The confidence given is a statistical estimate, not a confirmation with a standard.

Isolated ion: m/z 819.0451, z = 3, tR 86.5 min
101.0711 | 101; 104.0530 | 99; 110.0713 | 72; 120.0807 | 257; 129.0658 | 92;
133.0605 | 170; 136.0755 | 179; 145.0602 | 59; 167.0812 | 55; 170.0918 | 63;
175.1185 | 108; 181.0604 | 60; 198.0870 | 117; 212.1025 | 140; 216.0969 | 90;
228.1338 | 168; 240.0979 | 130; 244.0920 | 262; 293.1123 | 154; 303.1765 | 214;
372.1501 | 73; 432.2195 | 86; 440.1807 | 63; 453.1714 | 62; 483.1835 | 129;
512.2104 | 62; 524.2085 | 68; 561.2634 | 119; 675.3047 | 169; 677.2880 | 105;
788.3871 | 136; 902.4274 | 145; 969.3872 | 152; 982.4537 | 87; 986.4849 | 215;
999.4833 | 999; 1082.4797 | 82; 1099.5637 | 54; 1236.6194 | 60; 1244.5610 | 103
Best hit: DQQSAFYEILNM(+15.99)PNLNEEQR
Probability correct: 99%
Modified residues: oxidation on M12
Chemical formula: C104H159N29O38S
Calculated monoisotopic mass: 2454.1122 Da
Share of listed intensity explained: 73%
Bond coverage: 13 of 19
Protein match: Immunoglobulin G-binding protein A (spa, P38507)
Location: 103-122
Order not fixed by the main ion series: D1-Q2, S4-F6, Y7-E8, L10-M12
What each peak is:
101.0711 | 101 "imm Q"; 104.0530 | 99 "imm M"; 110.0713 | 72 "unassigned"; 120.0807 | 257 "imm F"; 129.0658 | 92 "unassigned";
133.0605 | 170 "unassigned"; 136.0755 | 179 "imm Y"; 145.0602 | 59 "unassigned"; 167.0812 | 55 "unassigned"; 170.0918 | 63 "unassigned";
175.1185 | 108 "y1"; 181.0604 | 60 "unassigned"; 198.0870 | 117 "unassigned"; 212.1025 | 140 "int(PN)"; 216.0969 | 90 "a2";
228.1338 | 168 "int(LN)"; 240.0979 | 130 "unassigned"; 244.0920 | 262 "b2"; 293.1123 | 154 "int(YE)"; 303.1765 | 214 "y2";
372.1501 | 73 "b3"; 432.2195 | 86 "y3"; 440.1807 | 63 "int(FYE)"; 453.1714 | 62 "unassigned"; 483.1835 | 129 "unassigned";
512.2104 | 62 "b5-H2O"; 524.2085 | 68 "unassigned"; 561.2634 | 119 "y4"; 675.3047 | 169 "y5"; 677.2880 | 105 "b6";
788.3871 | 136 "y6"; 902.4274 | 145 "y7"; 969.3872 | 152 "b8"; 982.4537 | 87 "y8-NH3"; 986.4849 | 215 "unassigned";
999.4833 | 999 "y8"; 1082.4797 | 82 "b9"; 1099.5637 | 54 "unassigned"; 1236.6194 | 60 "unassigned"; 1244.5610 | 103 "unassigned"

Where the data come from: This one is from Mus musculus. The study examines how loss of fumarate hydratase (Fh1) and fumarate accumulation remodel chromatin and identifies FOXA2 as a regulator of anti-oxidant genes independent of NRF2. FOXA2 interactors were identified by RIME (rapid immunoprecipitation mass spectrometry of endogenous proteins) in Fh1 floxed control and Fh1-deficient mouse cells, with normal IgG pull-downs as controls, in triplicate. For digestion, trypsin was used. Note that the data were acquired on Q Exactive HF with HCD fragmentation.